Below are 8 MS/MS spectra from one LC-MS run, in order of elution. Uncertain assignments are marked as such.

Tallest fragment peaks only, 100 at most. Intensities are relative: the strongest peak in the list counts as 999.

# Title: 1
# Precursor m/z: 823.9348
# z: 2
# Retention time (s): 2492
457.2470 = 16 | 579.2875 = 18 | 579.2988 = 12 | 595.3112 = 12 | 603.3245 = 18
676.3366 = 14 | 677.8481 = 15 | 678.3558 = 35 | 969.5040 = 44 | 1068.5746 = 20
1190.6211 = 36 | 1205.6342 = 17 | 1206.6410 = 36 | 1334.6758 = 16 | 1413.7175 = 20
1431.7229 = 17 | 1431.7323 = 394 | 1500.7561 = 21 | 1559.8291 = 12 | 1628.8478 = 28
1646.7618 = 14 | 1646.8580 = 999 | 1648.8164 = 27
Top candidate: SKPEHVGNVLEYFK
Probability correct: 0.99
Monoisotopic mass: 1645.8464 Da; Precursor error: +5.2 ppm; Bonds covered: 8 of 13; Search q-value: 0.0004; Precursor neutral mass: 1645.855 Da; Specificity: one end was not made by the enzyme
Peak annotations: y3 at 457.2470, b5 at 579.2875, y10++ at 603.3245, b6 at 678.3558, y8 at 969.5040, y9 at 1068.5746, b11 at 1190.6211, y10 at 1205.6342, y11 at 1334.6758, y12-H2O at 1413.7175, y12 at 1431.7229, b13 at 1500.7561, y13 at 1559.8291, prec at 1646.8580

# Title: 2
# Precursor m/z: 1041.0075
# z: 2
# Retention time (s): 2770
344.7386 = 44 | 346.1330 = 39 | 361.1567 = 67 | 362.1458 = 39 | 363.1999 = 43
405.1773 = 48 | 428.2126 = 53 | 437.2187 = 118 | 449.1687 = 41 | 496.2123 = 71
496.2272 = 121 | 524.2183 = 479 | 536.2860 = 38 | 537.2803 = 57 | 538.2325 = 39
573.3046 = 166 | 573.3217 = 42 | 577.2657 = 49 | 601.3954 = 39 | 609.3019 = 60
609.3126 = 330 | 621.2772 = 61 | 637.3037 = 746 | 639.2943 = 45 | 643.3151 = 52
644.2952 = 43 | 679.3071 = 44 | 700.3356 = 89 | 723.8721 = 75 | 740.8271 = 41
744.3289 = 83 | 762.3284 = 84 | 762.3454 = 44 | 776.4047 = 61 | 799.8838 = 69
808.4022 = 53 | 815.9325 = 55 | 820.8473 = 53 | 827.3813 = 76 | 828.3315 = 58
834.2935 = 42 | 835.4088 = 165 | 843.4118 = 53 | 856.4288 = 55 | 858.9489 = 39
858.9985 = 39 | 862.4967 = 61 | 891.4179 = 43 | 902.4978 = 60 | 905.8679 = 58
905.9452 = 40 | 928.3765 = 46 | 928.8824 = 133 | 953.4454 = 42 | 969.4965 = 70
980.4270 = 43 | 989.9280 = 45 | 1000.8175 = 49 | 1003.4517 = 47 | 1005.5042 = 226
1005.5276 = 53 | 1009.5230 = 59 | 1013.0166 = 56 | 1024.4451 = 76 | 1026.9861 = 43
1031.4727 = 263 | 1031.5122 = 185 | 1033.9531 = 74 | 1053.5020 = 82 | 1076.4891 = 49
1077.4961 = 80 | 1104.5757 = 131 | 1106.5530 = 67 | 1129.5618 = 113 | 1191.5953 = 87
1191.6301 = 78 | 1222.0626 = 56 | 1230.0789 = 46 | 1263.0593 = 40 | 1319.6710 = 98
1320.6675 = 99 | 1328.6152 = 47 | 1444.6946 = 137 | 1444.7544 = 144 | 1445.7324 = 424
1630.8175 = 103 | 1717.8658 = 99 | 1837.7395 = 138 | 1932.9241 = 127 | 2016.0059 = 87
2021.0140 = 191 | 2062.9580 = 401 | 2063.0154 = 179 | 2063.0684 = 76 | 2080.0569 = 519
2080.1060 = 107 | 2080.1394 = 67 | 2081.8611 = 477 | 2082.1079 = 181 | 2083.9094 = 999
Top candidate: FSESPN(+0.98)VQSVGINANVFDR
Probability correct: 0.75
Precursor neutral mass: 2080.000 Da
Peak annotations: b3-H2O at 346.1330, y3 at 437.2187, y4 at 536.2860, b7-H2O at 744.3289, b7 at 762.3284, y7 at 835.4088, y9 at 1005.5042, b10 at 1076.4891, y10 at 1104.5757, y11 at 1191.5953, y12 at 1319.6710, y12 iso1 at 1320.6675, y15 at 1630.8175, y16 at 1717.8658

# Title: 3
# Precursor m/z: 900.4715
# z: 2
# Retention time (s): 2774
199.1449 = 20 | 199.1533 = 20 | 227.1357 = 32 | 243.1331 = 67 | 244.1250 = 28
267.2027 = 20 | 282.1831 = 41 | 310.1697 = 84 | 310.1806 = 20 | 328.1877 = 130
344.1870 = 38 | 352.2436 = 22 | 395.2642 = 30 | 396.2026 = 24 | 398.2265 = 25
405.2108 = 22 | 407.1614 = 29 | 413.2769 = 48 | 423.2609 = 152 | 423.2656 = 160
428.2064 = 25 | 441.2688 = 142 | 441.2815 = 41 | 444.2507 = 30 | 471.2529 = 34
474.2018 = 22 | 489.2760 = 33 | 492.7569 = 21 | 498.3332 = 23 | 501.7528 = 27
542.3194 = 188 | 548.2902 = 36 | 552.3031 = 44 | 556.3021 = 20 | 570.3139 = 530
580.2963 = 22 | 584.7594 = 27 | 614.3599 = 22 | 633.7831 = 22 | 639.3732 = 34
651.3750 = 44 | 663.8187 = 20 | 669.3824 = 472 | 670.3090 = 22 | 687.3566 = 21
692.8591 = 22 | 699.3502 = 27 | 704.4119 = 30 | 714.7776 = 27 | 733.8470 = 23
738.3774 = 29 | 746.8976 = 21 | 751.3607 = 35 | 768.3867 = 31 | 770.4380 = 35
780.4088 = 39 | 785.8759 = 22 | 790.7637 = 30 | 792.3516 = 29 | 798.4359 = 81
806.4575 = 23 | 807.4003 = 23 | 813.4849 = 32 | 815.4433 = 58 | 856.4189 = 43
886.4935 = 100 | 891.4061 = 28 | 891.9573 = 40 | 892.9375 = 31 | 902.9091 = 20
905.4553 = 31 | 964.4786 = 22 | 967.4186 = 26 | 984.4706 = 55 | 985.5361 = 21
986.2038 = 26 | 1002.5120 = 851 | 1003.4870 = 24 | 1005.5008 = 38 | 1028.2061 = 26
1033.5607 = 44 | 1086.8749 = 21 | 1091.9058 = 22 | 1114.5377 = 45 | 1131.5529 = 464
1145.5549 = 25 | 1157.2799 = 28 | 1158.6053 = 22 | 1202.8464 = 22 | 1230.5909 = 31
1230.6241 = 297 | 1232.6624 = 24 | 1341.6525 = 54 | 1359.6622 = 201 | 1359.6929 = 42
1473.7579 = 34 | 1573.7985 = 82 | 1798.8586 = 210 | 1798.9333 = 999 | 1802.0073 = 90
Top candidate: unidentified
Precursor neutral mass: 1798.928 Da

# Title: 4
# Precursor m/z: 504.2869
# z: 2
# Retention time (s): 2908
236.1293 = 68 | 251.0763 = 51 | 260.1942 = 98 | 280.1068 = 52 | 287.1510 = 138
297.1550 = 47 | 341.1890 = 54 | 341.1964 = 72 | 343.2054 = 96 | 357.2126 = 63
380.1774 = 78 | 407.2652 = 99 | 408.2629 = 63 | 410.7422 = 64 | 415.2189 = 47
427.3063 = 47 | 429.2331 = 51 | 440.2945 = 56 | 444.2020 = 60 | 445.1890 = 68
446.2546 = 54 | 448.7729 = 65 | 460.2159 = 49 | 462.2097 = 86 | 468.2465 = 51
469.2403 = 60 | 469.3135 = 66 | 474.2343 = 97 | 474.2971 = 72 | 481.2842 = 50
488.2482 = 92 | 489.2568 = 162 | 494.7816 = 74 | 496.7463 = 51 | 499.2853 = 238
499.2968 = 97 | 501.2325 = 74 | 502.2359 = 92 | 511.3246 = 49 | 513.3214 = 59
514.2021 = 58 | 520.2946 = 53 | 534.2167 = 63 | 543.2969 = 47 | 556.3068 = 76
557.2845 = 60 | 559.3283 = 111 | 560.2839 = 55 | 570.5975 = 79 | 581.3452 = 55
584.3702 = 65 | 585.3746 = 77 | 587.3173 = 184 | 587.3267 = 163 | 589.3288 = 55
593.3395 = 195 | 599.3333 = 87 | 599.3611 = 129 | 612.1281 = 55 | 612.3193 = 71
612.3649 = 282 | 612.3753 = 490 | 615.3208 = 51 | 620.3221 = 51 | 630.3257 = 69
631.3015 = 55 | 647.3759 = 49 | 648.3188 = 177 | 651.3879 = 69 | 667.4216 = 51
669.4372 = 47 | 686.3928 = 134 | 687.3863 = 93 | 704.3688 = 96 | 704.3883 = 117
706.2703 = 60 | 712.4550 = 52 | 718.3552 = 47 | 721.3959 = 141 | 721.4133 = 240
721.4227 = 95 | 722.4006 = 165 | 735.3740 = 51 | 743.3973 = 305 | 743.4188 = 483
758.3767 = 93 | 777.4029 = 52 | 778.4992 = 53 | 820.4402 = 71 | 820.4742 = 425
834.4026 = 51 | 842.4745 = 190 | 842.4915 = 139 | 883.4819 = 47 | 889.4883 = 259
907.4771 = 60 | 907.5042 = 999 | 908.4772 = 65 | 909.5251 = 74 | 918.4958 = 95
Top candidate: VSVQWFLK at M+1
Probability correct: 0.55
Precursor neutral mass: 1006.559 Da (M+1 peak)
Peak annotations: y2 at 260.1942, y3 at 407.2652, y6++ at 410.7422, int QWF at 462.2097, prec-H2O++ at 494.7816, y4 at 593.3395, y5-NH3 at 704.3688, y5 at 721.3959, y5 iso1 at 722.4006, y6 at 820.4742, y7-H2O at 889.4883, y7 at 907.5042

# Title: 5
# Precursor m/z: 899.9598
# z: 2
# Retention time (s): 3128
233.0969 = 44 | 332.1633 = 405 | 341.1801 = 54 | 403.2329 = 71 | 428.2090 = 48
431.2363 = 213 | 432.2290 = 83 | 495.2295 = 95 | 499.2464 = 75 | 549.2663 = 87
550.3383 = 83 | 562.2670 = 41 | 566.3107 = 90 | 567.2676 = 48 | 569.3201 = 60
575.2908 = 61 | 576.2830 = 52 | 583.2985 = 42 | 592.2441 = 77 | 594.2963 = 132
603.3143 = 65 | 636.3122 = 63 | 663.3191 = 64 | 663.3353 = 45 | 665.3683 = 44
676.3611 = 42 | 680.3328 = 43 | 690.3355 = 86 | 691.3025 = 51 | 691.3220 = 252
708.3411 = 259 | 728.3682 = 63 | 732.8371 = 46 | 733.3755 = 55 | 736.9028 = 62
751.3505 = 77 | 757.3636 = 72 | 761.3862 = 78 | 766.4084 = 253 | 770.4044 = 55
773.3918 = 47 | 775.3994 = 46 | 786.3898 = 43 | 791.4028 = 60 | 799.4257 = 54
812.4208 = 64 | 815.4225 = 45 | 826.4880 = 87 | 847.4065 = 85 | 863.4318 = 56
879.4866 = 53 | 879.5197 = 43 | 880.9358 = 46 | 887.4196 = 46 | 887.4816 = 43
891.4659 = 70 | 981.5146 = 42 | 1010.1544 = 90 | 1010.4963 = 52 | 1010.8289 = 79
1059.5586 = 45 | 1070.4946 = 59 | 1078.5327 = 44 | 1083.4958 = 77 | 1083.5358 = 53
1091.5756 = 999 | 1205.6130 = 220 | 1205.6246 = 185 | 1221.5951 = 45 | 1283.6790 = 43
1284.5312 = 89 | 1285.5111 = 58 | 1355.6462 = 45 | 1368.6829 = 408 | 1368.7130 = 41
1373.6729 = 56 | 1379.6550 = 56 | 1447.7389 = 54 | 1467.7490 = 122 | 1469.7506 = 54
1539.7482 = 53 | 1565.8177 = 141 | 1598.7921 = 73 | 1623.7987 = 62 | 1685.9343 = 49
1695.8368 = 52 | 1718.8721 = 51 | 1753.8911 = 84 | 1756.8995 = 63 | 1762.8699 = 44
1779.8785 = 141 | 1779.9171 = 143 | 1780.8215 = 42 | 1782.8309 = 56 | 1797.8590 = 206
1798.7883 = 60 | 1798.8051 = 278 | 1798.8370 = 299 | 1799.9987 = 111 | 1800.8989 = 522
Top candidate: TMVVYNPDITN(+0.98)YIVR
Probability correct: 0.90
Monoisotopic mass: 1797.8971 Da; Precursor error: +4.4 ppm; Bonds covered: 9 of 14; Precursor neutral mass: 1797.905 Da
Peak annotations: b2 at 233.0969, b3 at 332.1633, b4 at 431.2363, y4 at 550.3383, b5-H2O at 576.2830, b5 at 594.2963, y10++ at 603.3143, y5 at 665.3683, b6-H2O at 690.3355, b6-NH3 at 691.3025, b6 at 708.3411, y6 at 766.4084, y13-NH3++ at 775.3994, y7 at 879.4866, y9 at 1091.5756, y10 at 1205.6130, y11 at 1368.6829, y12 at 1467.7490

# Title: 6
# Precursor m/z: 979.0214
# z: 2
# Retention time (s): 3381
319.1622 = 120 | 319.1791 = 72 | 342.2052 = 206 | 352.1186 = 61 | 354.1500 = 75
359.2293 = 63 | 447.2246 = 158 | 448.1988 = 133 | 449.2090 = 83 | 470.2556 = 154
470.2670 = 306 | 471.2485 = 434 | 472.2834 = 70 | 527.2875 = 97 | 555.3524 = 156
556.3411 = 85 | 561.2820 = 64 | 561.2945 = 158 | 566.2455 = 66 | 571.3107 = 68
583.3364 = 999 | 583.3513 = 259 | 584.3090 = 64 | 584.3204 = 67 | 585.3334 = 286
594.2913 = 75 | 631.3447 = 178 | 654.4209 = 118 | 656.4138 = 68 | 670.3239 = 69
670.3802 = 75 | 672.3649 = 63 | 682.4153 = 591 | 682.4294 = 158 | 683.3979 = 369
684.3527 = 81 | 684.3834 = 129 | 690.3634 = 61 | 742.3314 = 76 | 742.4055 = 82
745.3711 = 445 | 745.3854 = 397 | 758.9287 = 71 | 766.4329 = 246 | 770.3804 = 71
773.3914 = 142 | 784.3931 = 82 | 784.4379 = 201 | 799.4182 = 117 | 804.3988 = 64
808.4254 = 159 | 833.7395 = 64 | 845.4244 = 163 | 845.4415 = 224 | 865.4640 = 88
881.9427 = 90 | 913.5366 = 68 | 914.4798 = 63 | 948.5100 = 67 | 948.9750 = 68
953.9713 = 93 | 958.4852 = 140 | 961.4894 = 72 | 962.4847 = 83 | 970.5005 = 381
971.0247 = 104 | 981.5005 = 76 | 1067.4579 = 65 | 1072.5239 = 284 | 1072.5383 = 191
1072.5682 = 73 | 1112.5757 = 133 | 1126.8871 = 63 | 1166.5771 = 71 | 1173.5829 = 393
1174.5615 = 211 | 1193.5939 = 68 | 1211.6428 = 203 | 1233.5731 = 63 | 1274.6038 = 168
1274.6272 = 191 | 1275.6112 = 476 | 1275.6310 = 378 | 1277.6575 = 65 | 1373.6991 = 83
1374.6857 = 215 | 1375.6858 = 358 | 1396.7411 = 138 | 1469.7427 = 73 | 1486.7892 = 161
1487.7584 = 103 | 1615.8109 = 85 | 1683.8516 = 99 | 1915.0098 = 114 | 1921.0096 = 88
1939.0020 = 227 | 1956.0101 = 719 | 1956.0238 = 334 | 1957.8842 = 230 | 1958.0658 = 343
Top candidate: DLLQ(+0.98)LVTTNNVNALENGK
Probability correct: 0.90
Monoisotopic mass: 1956.0164 Da; Precursor error: +6.1 ppm; Bonds covered: 10 of 17; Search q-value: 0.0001; Precursor neutral mass: 1956.028 Da
Peak annotations: b3 at 342.2052, y4 at 447.2246, b4 at 471.2485, b5 at 584.3204, y6 at 631.3447, b6 at 683.3979, y7 at 745.3854, b7-H2O at 766.4329, b7 at 784.4379, y15-H2O++ at 799.4182, y15++ at 808.4254, y9 at 958.4852, prec-NH3++ at 970.5005, y10 at 1072.5383, y11 at 1173.5829, y12 at 1274.6272, y13 at 1373.6991, y14-NH3 at 1469.7427, y14 at 1486.7892, y15 at 1615.8109

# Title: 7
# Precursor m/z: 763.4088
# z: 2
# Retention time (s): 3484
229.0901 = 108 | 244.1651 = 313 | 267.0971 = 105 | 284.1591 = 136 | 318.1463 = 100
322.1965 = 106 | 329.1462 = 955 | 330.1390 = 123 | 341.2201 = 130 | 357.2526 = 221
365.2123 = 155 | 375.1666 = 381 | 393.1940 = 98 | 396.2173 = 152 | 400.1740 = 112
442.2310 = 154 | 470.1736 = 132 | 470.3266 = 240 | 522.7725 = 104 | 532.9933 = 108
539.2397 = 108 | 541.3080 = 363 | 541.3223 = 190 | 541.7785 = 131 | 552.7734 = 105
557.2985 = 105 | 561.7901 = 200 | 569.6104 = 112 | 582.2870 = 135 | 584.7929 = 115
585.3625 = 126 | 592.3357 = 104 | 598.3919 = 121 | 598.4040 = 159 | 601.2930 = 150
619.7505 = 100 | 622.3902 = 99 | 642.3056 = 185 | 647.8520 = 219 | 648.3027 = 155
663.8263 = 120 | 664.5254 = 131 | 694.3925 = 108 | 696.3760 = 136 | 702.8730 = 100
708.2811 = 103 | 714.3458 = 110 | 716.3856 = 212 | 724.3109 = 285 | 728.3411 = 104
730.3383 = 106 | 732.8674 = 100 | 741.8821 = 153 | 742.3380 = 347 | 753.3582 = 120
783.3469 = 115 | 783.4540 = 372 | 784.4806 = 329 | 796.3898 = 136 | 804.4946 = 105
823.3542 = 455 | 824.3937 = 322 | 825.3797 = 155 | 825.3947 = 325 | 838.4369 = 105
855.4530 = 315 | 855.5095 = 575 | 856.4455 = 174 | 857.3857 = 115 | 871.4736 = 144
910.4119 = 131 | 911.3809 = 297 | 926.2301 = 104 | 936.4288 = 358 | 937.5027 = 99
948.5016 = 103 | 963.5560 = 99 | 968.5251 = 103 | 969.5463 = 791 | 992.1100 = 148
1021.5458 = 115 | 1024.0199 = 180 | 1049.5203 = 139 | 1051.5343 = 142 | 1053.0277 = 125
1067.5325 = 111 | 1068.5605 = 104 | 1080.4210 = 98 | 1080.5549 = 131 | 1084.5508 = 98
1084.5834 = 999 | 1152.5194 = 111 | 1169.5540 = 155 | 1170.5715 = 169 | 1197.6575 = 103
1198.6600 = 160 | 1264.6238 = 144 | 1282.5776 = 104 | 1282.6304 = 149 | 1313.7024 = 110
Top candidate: DVNLN(+0.98)NAWQLIPK
Probability correct: 0.95
Monoisotopic mass: 1524.7936 Da; Precursor error: +6.2 ppm; Bonds covered: 9 of 12; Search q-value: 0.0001; Precursor neutral mass: 1524.803 Da
Peak annotations: y2 at 244.1651, b3 at 329.1462, y3 at 357.2526, b4 at 442.2310, y4 at 470.3266, b5-H2O at 539.2397, y5 at 598.3919, y11-NH3++ at 647.8520, a7 at 714.3458, b7 at 742.3380, y6 at 784.4806, y7 at 855.5095, b8-H2O at 910.4119, b8-NH3 at 911.3809, y8 at 969.5463, y9-NH3 at 1067.5325, y9 at 1084.5834, b10-NH3 at 1152.5194, b10 at 1169.5540, y10 at 1197.6575, b11-H2O at 1264.6238, b11 at 1282.6304

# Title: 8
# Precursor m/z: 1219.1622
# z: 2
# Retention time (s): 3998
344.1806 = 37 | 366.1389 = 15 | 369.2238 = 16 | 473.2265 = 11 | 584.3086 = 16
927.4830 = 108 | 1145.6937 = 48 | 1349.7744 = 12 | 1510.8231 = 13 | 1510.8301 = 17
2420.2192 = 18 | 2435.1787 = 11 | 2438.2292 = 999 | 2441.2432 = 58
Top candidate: DINIKNEVFTLTNQRAVFWK at M+1
Probability correct: 0.25
Alternative assignments: DINIKN(+0.98)EVFTLTNQRAVFWK (0.15); DIN(+0.98)IKNEVFTLTNQRAVFWK (0.15)
Precursor neutral mass: 2436.310 Da (M+1 peak)
Peak annotations, taking the likeliest candidate: y12 at 1510.8231

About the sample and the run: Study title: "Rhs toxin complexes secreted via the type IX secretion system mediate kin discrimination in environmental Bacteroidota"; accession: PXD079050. Taxonomy: Chryseobacterium nematophagum. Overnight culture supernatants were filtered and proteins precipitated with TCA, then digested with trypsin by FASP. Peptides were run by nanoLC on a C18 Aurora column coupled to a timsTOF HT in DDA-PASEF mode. Recorded for this sample: material: culture supernatant (secreted proteins); time: overnight culture; extract: TCA precipitation. Protease: trypsin. Acquisition was done on timsTOF HT.